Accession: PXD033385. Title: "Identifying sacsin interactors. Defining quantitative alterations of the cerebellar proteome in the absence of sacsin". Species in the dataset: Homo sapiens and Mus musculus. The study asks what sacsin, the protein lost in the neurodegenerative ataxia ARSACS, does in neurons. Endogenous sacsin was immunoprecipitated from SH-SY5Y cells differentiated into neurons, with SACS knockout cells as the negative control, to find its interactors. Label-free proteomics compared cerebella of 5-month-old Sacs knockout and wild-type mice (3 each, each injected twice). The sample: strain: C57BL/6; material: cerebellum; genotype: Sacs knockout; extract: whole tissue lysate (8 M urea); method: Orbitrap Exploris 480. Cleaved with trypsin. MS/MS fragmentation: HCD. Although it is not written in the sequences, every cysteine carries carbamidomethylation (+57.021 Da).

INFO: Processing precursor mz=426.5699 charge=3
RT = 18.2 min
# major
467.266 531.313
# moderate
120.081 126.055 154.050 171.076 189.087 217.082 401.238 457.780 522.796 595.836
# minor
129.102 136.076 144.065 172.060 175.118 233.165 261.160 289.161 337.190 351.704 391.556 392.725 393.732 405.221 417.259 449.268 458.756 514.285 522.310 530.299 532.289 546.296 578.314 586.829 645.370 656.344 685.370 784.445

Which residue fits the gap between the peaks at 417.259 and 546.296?
Measured gap 129.037 versus residue mass 129.043: a match to glutamate (E).

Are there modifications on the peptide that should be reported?
Nope.

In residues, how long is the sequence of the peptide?
Residues: 10.

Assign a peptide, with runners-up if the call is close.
{"SEFLVRENRK": "99%"}

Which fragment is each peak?
417.259 -> y3 | 546.296 -> y4 | 351.704 -> y5(2+) | 401.238 -> y6(2+) | 457.780 -> y7(2+) | 531.313 -> y8(2+) | 595.836 -> y9(2+) | 217.082 -> b2 | 129.102 -> y1-18 | 685.370 -> y5-17 | 784.445 -> y6-17 | 392.725 -> y6-17(2+) | 449.268 -> y7-17(2+) | 522.310 -> y8-18(2+) | 522.796 -> y8-17(2+) | 586.829 -> y9-18(2+) | 189.087 -> a2 | 233.165 -> internal FL-28 | 261.160 -> internal FL | 120.081 -> imm(F)

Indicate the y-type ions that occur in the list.
y3, y4, y5, y6, y7, y8 and y9.